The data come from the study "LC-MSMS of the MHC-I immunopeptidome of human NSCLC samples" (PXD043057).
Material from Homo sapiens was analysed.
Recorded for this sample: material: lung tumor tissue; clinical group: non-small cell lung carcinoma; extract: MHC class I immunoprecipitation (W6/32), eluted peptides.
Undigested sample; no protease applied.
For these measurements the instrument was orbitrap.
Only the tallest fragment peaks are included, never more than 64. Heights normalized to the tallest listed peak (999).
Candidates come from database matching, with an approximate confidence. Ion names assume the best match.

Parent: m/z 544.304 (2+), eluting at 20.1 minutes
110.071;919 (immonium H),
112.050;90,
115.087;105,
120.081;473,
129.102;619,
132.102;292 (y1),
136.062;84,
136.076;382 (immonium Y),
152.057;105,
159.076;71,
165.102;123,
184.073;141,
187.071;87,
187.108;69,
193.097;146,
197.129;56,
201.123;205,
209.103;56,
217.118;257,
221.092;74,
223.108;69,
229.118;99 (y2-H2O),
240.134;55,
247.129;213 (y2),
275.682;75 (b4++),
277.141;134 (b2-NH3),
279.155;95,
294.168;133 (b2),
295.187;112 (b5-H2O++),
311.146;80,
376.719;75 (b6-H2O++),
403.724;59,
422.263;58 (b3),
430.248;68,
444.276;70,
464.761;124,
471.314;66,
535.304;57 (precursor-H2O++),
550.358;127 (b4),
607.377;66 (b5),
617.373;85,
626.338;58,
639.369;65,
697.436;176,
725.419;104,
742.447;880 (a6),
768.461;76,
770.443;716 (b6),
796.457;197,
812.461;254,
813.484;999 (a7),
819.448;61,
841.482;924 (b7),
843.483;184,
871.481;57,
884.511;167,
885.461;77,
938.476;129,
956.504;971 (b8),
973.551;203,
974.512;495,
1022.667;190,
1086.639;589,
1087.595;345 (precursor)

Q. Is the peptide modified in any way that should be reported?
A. No, there is none to report.

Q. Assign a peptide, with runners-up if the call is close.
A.
#1 HRKKGYADL (high)